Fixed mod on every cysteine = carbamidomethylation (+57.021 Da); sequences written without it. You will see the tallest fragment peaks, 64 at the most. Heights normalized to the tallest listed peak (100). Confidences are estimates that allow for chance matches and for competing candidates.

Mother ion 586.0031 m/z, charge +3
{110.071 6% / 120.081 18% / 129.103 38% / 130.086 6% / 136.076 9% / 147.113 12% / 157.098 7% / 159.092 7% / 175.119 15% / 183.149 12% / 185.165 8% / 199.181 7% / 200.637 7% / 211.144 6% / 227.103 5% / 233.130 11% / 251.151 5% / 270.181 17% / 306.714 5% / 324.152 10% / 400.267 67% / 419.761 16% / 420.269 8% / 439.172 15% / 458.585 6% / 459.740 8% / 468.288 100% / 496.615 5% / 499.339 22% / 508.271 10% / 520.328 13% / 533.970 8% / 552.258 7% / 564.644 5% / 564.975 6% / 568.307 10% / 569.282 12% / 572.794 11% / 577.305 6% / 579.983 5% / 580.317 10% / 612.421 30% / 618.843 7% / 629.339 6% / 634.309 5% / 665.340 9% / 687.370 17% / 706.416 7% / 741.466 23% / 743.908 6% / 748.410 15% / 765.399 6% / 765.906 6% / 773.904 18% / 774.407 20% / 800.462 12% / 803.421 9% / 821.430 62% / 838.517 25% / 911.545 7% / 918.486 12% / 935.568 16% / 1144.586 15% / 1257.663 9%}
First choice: GVLLHWDPPELVPKR
Probability: 0.99
Chemical formula: C83H130N22O20 | Calculated mass: 1754.9832 Da | Explained intensity: 71% | Backbone bonds with an ion: 11 of 14 | Observed mass: 1754.987 Da
Ions assigned:
m/z 468.29: y8 2+
m/z 400.27: y3
m/z 821.43: b7
m/z 129.10: a2
m/z 612.42: y5
m/z 838.52: y7
m/z 741.47: y6
m/z 499.34: y4
m/z 687.37: y11 2+
m/z 270.18: b3
m/z 935.57: y8
m/z 419.76: y7 2+
m/z 439.17: internal HWD
m/z 1144.59: b10
m/z 175.12: y1
m/z 520.33: b5
m/z 918.49: b8
m/z 800.46: y13 2+
m/z 572.79: b10 2+
m/z 508.27: b9 2+
m/z 803.42: b7-H2O
m/z 1257.66: b11
m/z 533.97: y13 3+
m/z 459.74: b8 2+
m/z 200.64: y3 2+
m/z 159.09: immonium W
m/z 618.84: y10 2+
m/z 552.26: internal LHWD
m/z 157.10: b2
m/z 743.91: y12 2+
m/z 629.34: b11 2+
m/z 110.07: immonium H
m/z 306.71: y5 2+
m/z 251.15: internal LH
m/z 227.10: internal PE

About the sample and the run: Sample conditions: run type: standard. Fragmentation: HCD. Source: synthetic peptides.